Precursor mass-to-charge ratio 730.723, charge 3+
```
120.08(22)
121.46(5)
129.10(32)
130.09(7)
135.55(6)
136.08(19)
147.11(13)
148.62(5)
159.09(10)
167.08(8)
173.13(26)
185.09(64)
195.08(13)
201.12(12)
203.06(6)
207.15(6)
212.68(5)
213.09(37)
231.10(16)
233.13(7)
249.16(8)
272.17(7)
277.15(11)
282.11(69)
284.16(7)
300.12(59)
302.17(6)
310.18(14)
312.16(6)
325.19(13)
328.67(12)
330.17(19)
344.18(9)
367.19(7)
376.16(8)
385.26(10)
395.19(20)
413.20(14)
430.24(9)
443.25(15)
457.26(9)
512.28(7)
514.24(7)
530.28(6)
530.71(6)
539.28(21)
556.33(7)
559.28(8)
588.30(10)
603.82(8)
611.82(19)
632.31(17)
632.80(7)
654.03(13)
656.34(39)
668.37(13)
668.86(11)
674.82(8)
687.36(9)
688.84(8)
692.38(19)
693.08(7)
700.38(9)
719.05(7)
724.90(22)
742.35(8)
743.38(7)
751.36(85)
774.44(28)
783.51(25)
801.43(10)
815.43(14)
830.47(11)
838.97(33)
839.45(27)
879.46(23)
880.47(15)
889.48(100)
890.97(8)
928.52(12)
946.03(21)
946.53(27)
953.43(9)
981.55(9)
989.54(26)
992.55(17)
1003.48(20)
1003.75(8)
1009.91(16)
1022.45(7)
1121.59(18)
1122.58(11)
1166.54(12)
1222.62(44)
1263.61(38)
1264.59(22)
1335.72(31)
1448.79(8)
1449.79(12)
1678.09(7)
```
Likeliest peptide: DPSLTEVLLTELKPDTQYK, 99%
Mods: none | Monoisotopic mass: 2189.1467 Da | Cleavages seen: 16 of 18 | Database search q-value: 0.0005 | Stretches of unproven order: P14-D15, T16-Q17
What each peak is: y1 147.11, y2 310.18, y4 539.28, y6 751.36, y7 879.46, y8 992.55, y9 1121.59, y10 1222.62, y10²⁺ 611.82, y11 1335.72, y11²⁺ 668.37, y12 1448.79, y12²⁺ 724.90, y13²⁺ 774.44, y14²⁺ 838.97, y15²⁺ 889.48, y16²⁺ 946.03, y17²⁺ 989.54, y18³⁺ 692.38, b2 213.09, b3 300.12, b4 413.20, b5 514.24, b7 742.35, y1-H2O 129.10, y1-NH3 130.09, y15-H2O²⁺ 880.47, b2-H2O 195.08, b3-H2O 282.11, b4-H2O 395.19, a2 185.09, int SL-CO 173.13, int SL 201.12, int TE 231.10, int SLT 302.17, int TEV-H2O 312.16, int TEV 330.17, int LTE 344.18, int LTEV 443.25, imm Y 136.08, y16²⁺+i 946.53, y12+i 1449.79

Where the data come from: The sample was taken from Rattus norvegicus. enzyme=trypsin. Recorded with HCD fragmentation (instrument: Orbitrap Fusion).